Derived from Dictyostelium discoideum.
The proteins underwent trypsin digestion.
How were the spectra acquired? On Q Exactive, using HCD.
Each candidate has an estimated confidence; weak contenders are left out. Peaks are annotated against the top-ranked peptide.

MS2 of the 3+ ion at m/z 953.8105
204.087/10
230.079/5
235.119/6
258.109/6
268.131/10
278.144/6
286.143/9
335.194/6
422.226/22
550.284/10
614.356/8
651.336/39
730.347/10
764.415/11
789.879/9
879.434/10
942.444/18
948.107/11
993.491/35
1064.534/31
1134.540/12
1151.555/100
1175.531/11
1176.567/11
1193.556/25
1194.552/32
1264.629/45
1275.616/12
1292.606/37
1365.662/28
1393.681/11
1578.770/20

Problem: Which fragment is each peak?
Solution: 230.079 = int(ND), 258.109 = b(3), 335.194 = y(3), 422.226 = y(4), 550.284 = y(5), 651.336 = y(6), 764.415 = y(7), 789.879 = b(15)-NH3(2+), 879.434 = y(8), 948.107 = p-NH3(3+), 993.491 = y(9), 1064.534 = y(10), 1134.540 = y(11)-NH3, 1151.555 = y(11), 1175.531 = b(11)-H2O, 1193.556 = b(11), 1194.552 = b(11) isotope, 1264.629 = y(12), 1292.606 = b(12), 1365.662 = y(13), 1393.681 = b(13)

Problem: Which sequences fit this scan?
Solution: AADTEYIRDGTVTTTISANDITQSSTK
P(correct): 99%